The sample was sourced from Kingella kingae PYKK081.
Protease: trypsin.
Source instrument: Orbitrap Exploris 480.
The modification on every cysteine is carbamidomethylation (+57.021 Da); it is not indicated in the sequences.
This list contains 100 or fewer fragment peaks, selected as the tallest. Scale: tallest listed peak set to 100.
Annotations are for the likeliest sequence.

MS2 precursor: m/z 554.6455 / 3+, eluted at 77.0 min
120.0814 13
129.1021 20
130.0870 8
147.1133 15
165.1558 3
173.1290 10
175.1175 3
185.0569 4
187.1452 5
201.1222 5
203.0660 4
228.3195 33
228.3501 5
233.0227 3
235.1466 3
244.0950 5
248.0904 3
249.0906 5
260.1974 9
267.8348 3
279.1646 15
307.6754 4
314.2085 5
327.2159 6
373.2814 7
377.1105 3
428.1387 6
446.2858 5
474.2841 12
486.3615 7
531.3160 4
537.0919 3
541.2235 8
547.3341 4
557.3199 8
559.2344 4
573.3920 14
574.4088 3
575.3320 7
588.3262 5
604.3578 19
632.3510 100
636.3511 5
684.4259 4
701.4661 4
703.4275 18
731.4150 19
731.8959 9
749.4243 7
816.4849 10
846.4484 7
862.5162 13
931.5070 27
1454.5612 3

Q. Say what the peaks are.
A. 147.1133 = y1 +K; 260.1974 = y2 +L; 373.2814 = y3 +L; 187.1452 = y3(2+); 486.3615 = y4 +L; 573.3920 = y5 +S; 701.4661 = y6 +Q; 816.4849 = y7 +D; 931.5070 = y8 +D; 327.2159 = b3 +RLG; 474.2841 = b4 +F; 575.3320 = b5 +T; 632.3510 = b6 +G; 731.4150 = b7 +V; 846.4484 = b8 +D; 129.1021 = y1-18; 130.0870 = y1-17; 684.4259 = y6-17; 557.3199 = b5-18; 279.1646 = b5-18(2+); 307.6754 = b6-18(2+); 446.2858 = a4; 547.3341 = a5; 604.3578 = a6; 703.4275 = a7; 173.1290 = int. SL-28; 201.1222 = int. SL; 244.0950 = int. DQ; 314.2085 = int. SLL; 120.0814 = F immonium

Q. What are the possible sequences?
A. RLGFTGVDDQSLLLK
Certainty: 99%
Close rivals: none

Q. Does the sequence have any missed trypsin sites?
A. 1; cleavage was missed after R1.

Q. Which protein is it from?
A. Outer membrane protein P4 (hel, A0AAX2J3Y7), residues 149 to 163.

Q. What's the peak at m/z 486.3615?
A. m/z 486.3615 is identified as y4, representing the last 4 residues (LLLK), charge 1+.